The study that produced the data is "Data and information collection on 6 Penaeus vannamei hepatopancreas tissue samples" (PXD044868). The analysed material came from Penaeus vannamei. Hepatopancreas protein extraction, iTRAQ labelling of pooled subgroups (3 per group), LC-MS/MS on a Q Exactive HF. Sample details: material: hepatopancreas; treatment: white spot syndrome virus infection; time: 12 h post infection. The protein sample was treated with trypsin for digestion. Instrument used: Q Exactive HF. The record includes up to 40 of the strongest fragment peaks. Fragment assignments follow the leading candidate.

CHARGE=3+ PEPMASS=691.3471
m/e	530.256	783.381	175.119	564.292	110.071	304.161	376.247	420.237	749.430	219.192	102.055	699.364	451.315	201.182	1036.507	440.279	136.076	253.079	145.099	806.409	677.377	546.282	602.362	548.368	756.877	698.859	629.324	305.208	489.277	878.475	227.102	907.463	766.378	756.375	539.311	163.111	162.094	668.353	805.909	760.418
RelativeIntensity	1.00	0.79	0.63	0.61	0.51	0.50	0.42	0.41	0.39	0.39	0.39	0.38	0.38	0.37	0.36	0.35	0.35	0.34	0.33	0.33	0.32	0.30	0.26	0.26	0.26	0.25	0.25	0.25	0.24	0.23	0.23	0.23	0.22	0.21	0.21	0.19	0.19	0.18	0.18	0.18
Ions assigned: y1 +R at 175.119 | y4 +NSI at 489.277 | y5 +L at 602.362 | y6 +F at 749.430 | y7 +E at 878.475 | b1 +[iTRAQ8plex]-A at 376.247 | b2 +Y at 539.311 | b3 +E at 668.353 | b4 +D at 783.381 | p++ at 1036.507 | imm E at 102.055 | imm Y at 136.076
First choice: [iTRAQ8plex]-AYEDPENAEFLNSIR
Conf.: very high
Competing matches: n/a
Mods: an iTRAQ 8-plex tag on the N-terminus
Calculated mass: 2071.0165 Da
Error: +1.4 ppm
Share of listed intensity explained: 32%
Bonds covered: 9 of 14
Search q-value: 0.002
Neutral mass: 2071.019 Da
Order not shown by the fragments: P5-A8, N12-I14